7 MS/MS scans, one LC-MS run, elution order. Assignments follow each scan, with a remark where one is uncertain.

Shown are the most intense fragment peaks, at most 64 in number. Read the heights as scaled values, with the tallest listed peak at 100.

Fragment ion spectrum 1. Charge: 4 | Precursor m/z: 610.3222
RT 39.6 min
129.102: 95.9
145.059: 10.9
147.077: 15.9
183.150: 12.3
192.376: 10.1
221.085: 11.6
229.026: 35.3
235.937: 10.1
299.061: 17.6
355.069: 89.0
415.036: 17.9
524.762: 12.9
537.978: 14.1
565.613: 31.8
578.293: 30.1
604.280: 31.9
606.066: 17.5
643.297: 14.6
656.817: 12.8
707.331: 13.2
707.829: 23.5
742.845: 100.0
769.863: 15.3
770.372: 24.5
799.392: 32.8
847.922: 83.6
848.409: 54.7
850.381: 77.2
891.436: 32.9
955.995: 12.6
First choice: KGQLTKSPLAQMEEERREHVA via the M+1 peak
Match confidence: probable, 90%
Molecular formula: C102H173N33O34S
Observed mass: 2437.260 Da (M+1 peak)
Residues whose order the peaks leave open: K1-K6, M12-A21
Identified fragments: {"565.613": "y14+++", "643.297": "y10++", "707.331": "y11++", "707.829": "y11++ isotope", "742.845": "y12++", "799.392": "y13++", "847.922": "y14++", "891.436": "y15++"}

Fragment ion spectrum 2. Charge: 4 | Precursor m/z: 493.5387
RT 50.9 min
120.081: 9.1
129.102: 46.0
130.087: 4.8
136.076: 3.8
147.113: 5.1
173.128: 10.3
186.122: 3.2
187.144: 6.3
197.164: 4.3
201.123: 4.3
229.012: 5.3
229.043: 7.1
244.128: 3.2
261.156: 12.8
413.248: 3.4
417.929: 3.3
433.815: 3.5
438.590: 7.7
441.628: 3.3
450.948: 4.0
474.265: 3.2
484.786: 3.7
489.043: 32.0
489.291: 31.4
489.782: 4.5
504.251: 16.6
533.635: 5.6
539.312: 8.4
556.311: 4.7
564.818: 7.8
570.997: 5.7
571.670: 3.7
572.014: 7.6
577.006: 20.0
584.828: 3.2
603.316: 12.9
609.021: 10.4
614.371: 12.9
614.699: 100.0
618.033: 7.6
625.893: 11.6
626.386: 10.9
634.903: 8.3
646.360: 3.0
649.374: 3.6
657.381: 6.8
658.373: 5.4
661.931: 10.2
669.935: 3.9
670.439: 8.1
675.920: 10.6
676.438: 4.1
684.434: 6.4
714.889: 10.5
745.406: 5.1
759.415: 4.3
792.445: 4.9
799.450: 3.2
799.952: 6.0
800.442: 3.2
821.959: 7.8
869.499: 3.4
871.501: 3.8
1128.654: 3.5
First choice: KSLTIN[Deamidated]GKEQLLRLDNK
Match confidence: probable, 90%
Molecular formula: C85H151N25O28
Observed mass: 1970.126 Da
Residues whose order the peaks leave open: K1-L3, T4-I5, G7-K8, E9-D15
Identified fragments: {"129.102": "y1-H2O", "130.087": "y1-NH3", "147.113": "y1", "244.128": "y2-NH3", "261.156": "y2", "413.248": "b8-H2O++", "438.590": "y11+++", "556.311": "y9-NH3++", "564.818": "y9++", "570.997": "b15+++", "657.381": "y11++", "658.373": "b6", "714.889": "y12++", "821.959": "y14++", "869.499": "y15-H2O++"}

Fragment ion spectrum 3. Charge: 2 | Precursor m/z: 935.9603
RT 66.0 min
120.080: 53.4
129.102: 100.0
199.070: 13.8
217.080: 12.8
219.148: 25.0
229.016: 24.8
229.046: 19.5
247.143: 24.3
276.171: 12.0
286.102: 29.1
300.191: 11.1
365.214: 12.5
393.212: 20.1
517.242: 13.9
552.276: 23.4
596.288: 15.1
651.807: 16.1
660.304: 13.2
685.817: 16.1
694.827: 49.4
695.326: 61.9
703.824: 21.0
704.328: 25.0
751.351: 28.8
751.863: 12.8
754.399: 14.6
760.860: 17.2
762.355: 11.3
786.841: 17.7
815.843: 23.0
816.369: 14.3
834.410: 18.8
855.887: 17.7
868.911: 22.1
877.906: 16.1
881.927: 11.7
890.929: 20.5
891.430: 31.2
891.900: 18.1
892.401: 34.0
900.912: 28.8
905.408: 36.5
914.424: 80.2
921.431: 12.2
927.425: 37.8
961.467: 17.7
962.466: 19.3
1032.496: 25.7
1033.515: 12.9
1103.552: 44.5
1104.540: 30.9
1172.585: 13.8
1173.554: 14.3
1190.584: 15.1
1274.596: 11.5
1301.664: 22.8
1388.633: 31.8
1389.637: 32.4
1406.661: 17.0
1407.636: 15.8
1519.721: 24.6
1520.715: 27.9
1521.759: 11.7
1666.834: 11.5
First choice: KYTPSGQAGAAASESLFVS
Match confidence: secure, 99%
Molecular formula: C82H127N21O29
Observed mass: 1869.906 Da
Termini: one end was not made by the enzyme
Residues whose order the peaks leave open: K1-T3, P4-A10, V18-S19
Identified fragments: {"120.080": "F immonium", "365.214": "a3", "393.212": "b3", "552.276": "b12++", "651.807": "b14-NH3++", "660.304": "b14++", "694.827": "b15-H2O++", "695.326": "b15-NH3++", "703.824": "b15++", "704.328": "b15++ isotope", "751.863": "b16-NH3++", "961.467": "b10", "962.466": "b10 isotope", "1032.496": "b11", "1103.552": "b12", "1172.585": "b13-H2O", "1173.554": "b13-NH3", "1190.584": "b13", "1388.633": "b15-H2O", "1389.637": "b15-NH3", "1406.661": "b15", "1519.721": "b16", "1520.715": "b16 isotope", "1666.834": "b17"}

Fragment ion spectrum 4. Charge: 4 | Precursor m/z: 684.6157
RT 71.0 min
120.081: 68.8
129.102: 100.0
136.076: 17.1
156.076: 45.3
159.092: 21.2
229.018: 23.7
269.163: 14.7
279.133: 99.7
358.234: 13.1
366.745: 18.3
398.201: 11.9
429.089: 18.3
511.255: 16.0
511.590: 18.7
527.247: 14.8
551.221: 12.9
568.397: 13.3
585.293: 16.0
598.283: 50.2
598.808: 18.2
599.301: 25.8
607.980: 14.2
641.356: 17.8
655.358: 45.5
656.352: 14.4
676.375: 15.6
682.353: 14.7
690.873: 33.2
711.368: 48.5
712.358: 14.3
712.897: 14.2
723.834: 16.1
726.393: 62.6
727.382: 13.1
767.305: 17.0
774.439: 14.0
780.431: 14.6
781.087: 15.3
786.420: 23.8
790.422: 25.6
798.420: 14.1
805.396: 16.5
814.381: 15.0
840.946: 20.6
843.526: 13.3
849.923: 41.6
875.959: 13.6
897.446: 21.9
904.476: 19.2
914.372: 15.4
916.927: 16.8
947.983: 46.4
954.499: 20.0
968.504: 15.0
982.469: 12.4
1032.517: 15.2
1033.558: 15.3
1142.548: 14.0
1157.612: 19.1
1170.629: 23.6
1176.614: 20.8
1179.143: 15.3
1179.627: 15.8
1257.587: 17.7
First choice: KAQIQQFHSQIAAQTSASVLAEELH
Match confidence: probable, 90%
Molecular formula: C119H191N35O39
Observed mass: 2734.434 Da
Residues whose order the peaks leave open: K1-Q10, A17-V19
Identified fragments: {"120.081": "F immonium", "156.076": "y1", "269.163": "y2", "398.201": "y3", "527.247": "y4", "598.283": "y5", "598.808": "b10++", "655.358": "b11++", "682.353": "b12-NH3++", "690.873": "b12++", "711.368": "y6", "726.393": "b13++", "790.422": "b14++", "840.946": "b15++", "954.499": "b18-H2O++", "968.504": "y9"}

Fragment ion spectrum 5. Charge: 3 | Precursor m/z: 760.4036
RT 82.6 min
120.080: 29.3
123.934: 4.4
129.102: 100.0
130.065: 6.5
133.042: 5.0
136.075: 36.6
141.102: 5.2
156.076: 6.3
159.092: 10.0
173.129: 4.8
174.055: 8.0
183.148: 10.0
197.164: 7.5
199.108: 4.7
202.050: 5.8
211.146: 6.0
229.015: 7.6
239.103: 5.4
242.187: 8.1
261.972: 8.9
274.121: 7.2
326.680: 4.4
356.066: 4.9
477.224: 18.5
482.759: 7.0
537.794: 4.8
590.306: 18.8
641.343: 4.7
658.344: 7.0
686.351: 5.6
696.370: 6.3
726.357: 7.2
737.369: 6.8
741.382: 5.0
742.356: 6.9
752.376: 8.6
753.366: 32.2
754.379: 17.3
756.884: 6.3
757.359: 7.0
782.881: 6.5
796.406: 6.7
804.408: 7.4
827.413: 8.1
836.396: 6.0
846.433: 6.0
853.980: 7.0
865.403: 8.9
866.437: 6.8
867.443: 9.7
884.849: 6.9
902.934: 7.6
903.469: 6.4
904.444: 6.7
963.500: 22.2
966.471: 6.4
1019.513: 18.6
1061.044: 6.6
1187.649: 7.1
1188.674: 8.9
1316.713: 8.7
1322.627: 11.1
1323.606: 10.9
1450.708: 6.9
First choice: KLTVSWLKDDEPLYIGNRM via the M+1 peak
Match confidence: probable, 90%
Molecular formula: C103H164N26O30S
Observed mass: 2278.189 Da (M+1 peak)
Residues whose order the peaks leave open: K1-L2, T3-L7, D9-E11, P12-L13, G16-M19
Identified fragments: {"136.075": "Y immonium", "159.092": "W immonium", "242.187": "b2", "477.224": "y4", "590.306": "y5", "658.344": "b11++", "753.366": "y6", "754.379": "p-NH3+++", "866.437": "y14-H2O++", "963.500": "y8", "1322.627": "y11", "1450.708": "y12"}

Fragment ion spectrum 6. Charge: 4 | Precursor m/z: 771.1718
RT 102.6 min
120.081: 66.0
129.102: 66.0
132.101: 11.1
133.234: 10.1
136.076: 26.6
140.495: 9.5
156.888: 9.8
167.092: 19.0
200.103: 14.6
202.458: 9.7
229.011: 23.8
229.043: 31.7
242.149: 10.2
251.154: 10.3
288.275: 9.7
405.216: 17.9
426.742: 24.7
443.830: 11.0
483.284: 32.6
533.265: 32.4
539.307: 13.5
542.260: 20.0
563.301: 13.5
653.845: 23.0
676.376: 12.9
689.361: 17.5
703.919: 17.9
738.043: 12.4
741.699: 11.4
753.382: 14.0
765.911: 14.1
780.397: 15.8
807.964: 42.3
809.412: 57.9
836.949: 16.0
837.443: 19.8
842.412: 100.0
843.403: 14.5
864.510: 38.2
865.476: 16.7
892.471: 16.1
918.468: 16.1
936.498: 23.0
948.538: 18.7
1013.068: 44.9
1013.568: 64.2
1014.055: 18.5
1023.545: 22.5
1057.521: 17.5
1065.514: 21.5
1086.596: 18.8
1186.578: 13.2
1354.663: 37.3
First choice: KLLSHC[Carbamidomethyl]LLVTLAAH[Carbamidomethyl]LPAEFTPAVHASLD
Match confidence: outside chance, 25%
Alternatives: none of these (favoured, 75%)
Observed mass: 3080.658 Da
Identified fragments: {"120.081": "F immonium", "405.216": "y8++", "426.742": "b7++", "483.284": "b8++", "542.260": "y5", "807.964": "b14++", "809.412": "y8", "864.510": "b15++", "948.538": "b17++", "1013.068": "b18++", "1013.568": "b18++ isotope", "1057.521": "y10", "1086.596": "b19++", "1186.578": "y11", "1354.663": "y13"}

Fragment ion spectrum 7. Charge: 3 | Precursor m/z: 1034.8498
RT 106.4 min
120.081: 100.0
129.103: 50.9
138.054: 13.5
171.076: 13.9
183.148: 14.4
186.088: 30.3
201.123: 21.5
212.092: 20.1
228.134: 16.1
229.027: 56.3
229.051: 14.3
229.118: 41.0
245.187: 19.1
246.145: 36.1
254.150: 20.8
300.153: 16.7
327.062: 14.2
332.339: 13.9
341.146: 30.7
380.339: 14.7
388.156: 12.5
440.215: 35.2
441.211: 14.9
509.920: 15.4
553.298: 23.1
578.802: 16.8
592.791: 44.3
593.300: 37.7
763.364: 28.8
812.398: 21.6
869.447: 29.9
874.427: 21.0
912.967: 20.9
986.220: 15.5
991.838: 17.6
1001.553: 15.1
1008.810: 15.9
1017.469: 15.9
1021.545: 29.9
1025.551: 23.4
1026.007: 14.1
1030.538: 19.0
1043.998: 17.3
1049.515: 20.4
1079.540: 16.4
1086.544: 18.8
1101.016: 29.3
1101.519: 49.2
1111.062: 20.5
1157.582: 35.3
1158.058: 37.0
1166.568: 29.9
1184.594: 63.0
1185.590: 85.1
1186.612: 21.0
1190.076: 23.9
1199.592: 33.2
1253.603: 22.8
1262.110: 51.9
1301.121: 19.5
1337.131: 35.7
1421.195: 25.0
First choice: KKEPVGDDESVPENVLSFDDLTADALANL via the M+1 peak
Match confidence: uncertain, 60%
Alternatives: KKEPVGDDESVPEN[Deamidated]VLSFDDLTADALANL (outside chance, 30%)
Observed mass: 3101.528 Da (M+1 peak)
Identified fragments, assuming the first: {"120.081": "F immonium", "129.103": "b2++", "228.134": "y2-H2O", "229.118": "y2-NH3", "246.145": "y2", "254.150": "int(PVG)", "300.153": "y3-NH3", "341.146": "int(PEN)", "440.215": "int(VPEN)", "553.298": "int(PENVL)", "592.791": "b11++", "812.398": "b15++", "869.447": "b8", "1101.016": "b20++", "1101.519": "b20++ isotope", "1166.568": "b11-H2O", "1184.594": "b11", "1185.590": "b11 isotope", "1199.592": "b22-NH3++", "1301.121": "b24++"}

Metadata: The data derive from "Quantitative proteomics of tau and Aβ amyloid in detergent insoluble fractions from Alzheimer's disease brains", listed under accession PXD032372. Sampled organism(s): Homo sapiens. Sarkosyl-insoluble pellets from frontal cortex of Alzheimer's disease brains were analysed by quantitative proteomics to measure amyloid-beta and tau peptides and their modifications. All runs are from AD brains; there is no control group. Sample details: material: frontal cortex; clinical group: Alzheimer's disease. Proteolytic enzyme: Lys-N. Acquisition details: instrument Orbitrap Eclipse, fragmentation HCD.